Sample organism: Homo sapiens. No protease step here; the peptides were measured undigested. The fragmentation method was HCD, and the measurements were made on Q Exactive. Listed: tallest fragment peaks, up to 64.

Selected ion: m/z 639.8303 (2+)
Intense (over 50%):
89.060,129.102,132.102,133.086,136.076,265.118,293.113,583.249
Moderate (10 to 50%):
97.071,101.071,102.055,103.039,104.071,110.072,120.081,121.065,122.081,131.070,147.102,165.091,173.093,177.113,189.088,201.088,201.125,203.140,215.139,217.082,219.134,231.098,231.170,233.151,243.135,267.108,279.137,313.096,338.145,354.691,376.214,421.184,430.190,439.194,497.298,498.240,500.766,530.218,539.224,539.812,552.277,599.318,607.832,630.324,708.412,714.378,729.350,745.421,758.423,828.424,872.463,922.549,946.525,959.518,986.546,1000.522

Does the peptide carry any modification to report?
Yep: oxidation on M9.

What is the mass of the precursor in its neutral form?
1277.646 Da. Working: subtract the proton mass 1.00728 from the m/z, then multiply by 2.

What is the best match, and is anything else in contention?
YEPRVINQM[+15.9949]L (confidence 99%)

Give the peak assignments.
y1+	132.102
y2+	279.137
y8+	986.546
b2+	293.113
b6+	758.423
b7+	872.463
b8+	1000.522
b8++	500.766
y2-CH4SO+	215.139
y8-CH4SO+	922.549
a2+	265.118
p-CH4SO++	607.832
int. PRVINQ	708.412
Q immonium	101.071
E immonium	102.055
Y immonium	136.076

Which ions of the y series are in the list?
y1, y2 and y8.

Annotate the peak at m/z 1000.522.
The ion at m/z 1000.522 is b8+, corresponding to the first 8 residues (YEPRVINQ), charge 1+.